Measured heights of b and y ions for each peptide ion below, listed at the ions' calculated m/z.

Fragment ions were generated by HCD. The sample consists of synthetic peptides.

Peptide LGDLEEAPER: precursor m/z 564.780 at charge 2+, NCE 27
171.113 17 b2
175.119 8 y1
286.140 87 b3
304.162 2 y2
365.672 2 y6++
399.224 12 b4
401.214 47 y3
422.214 4 y7++
472.251 53 y4
479.727 2 y8++
528.266 13 b5
601.294 87 y5
657.309 6 b6
728.346 6 b7
730.337 100 y6
843.421 29 y7
958.448 26 y8
1015.469 43 y9

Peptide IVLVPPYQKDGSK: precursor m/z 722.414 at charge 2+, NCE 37
147.113 7 y1
213.160 100 b2
291.166 4 y3
326.244 43 b3
406.193 4 y4
461.735 8 y8++
510.261 24 y9++
534.288 5 y5
662.347 5 y6
825.410 7 y7
922.463 20 y8
1019.516 96 y9
1118.584 4 y10
1231.668 1 y11

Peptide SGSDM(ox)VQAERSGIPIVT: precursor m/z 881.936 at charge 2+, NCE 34
120.066 6 y1
145.061 11 b2
219.134 58 y2
232.093 7 b3
332.218 4 y3
347.120 19 b4
429.271 67 y4
494.155 19 b5
539.235 5 b10++
582.751 2 b11++
593.224 13 b6
611.262 28 b12++
667.804 10 b13++
716.330 20 b14++
721.282 6 b7
792.319 3 b8
842.509 13 y8
921.362 2 b9
971.552 12 y9
1042.589 29 y10
1077.463 9 b10
1164.495 3 b11
1170.648 34 y11
1221.516 40 b12
1269.716 17 y12
1334.600 100 b13
1544.737 6 b15